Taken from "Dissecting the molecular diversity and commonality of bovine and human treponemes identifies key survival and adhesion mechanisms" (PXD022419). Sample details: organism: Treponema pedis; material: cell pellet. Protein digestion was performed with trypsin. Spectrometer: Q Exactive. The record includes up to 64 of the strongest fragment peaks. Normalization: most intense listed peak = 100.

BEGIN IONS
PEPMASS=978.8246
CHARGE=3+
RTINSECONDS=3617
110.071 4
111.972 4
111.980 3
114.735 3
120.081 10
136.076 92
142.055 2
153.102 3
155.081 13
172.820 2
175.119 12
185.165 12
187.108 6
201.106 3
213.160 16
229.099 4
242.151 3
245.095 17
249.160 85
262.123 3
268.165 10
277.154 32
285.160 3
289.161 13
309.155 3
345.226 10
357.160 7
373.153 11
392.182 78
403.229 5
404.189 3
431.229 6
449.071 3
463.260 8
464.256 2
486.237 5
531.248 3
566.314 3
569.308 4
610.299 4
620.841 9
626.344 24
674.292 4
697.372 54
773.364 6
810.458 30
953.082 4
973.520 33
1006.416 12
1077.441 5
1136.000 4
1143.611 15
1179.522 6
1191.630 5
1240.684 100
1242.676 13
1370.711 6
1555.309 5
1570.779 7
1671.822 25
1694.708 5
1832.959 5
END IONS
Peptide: YIDVPM[Oxidation]QLGMVTSNEPGLYIAGSHGIR
Assignment confidence: tentative
Alternative assignments: YIDVPMQLGM[Oxidation]VTSNEPGLYIAGSHGIR - doubtful
Too few site-determining ions to place the modification firmly.
Source protein: Peptidase, M24 (TPE_1651, S6A0D7); Location: 486-512
Peaks accounted for for the leading candidate:
H immonium: 110.071
Y immonium: 136.076
internal PG: 155.081
y1: 175.119
internal QL: 242.151
internal PM[Oxidation]: 245.095
a2: 249.160
internal PGL: 268.165
b2: 277.154
y5(2+): 285.160
y3: 345.226
internal PM[Oxidation]Q: 373.153
b3: 392.182
internal PGLY: 431.229
internal PM[Oxidation]QL: 486.237
y5: 569.308
y12(2+): 620.841
y6: 626.344
y7: 697.372
y8: 810.458
y9: 973.520
y11: 1143.611
y12: 1240.684
y15: 1570.779
y16: 1671.822